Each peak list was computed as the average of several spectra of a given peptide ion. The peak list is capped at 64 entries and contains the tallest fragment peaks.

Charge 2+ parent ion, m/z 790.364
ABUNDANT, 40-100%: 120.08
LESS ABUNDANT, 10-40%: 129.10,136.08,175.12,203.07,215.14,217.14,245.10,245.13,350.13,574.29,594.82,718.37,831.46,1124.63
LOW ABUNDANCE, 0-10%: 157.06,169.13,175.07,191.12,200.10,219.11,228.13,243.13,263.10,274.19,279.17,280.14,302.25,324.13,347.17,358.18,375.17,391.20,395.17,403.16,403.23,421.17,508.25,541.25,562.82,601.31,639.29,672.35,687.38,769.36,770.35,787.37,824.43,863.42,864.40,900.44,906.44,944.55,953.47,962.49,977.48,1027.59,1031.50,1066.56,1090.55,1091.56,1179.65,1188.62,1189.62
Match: SDFAQMLDAHANFL - 0.99
PTMs: none | Formula: C70H102N18O22S | Explained intensity: 37% | Source protein: Peptidoglycan-associated lipoprotein (pal, P0A912) | Protein's organism: Escherichia coli | Stretches of unproven order: S1-D2, M6-L7, H10-N12, F13-L14
Assigned peaks: 279.17 is y2+ +FL; 601.31 is y5+ +HAN; 672.35 is y6+ +A; 787.37 is y7+ +D; 1031.50 is y9+ +ML; 203.07 is b2+ +SD; 350.13 is b3+ +F; 421.17 is b4+ +A; 769.36 is y7-H2O+; 770.35 is y7-NH3+; 403.16 is b4-H2O+; 175.07 is a2+; 280.14 is internal AHA; 324.13 is internal DAH; 347.17 is internal FAQ; 395.17 is internal DAHA; 120.08 is immonium F

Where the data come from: Origin (species): Escherichia coli. For these spectra the fragmentation method was HCD.